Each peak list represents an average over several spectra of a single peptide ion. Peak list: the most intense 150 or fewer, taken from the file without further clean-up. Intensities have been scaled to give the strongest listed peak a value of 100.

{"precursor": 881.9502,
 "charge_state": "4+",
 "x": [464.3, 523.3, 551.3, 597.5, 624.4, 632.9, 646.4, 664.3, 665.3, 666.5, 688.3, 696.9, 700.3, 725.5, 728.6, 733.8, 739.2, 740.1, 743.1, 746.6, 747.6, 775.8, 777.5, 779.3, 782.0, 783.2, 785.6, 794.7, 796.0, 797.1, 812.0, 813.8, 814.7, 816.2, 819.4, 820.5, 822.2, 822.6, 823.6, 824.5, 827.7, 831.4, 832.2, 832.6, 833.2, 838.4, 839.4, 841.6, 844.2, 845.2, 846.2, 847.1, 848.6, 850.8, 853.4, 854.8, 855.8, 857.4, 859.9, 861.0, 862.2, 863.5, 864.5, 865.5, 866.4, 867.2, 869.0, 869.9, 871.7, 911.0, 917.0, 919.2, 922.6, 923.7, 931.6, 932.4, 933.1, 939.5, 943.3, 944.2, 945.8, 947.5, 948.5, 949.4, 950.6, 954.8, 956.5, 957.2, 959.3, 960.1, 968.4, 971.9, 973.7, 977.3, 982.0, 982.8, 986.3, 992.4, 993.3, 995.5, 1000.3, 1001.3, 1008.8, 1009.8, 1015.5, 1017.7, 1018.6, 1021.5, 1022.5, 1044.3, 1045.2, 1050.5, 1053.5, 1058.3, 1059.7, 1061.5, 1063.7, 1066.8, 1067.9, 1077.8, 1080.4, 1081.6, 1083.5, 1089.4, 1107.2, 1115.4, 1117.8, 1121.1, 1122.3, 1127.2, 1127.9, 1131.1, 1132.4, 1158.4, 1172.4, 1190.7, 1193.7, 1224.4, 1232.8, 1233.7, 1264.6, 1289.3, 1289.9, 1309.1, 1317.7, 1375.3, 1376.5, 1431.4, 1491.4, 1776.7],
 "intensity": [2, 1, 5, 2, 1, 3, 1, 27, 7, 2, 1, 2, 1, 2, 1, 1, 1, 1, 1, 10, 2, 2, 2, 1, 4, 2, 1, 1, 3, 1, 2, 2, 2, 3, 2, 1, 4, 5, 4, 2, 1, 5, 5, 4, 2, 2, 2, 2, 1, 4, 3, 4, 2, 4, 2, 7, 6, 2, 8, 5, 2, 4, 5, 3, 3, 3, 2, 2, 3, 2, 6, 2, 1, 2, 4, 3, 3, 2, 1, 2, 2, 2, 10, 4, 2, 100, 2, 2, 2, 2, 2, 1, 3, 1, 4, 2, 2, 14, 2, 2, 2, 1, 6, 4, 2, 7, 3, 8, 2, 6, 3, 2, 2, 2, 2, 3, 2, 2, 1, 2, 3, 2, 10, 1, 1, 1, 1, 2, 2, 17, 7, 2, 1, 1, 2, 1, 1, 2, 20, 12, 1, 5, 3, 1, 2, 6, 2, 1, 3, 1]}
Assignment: Q[-17.0265]SKPVTTPEEIAQVATISANGDKDIGNIISDAMK, probability 0.99
Elemental formula: C150H250N40O55S
Theoretical neutral mass: 3523.7716 Da
From protein: 60 kDa heat shock protein, mitochondrial (Hspd1, P63039)
Protein's organism: Rattus norvegicus
Assignments: b28+++ at 954.8, y6 at 664.3, b24++ at 1232.8, b33+++ at 1127.2, b29+++ at 992.4, b14++ at 746.6, b32+++ at 1083.5, y9 at 948.5, b30+++ at 1021.5, y20++ at 1017.7, y6 isotope at 665.3, b25++ at 1289.3, b8 at 822.6, y5 at 551.3, y9 isotope at 949.4, y19++ at 982.0, b10 at 1080.4, y10 at 1061.5, y7 at 777.5, b26++ at 1317.7, y4 at 464.3, b10 isotope at 1081.6

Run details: The sample was sourced from Rattus norvegicus. Peptides were fragmented with CID. Fragment m/z values are accurate only to about 0.5.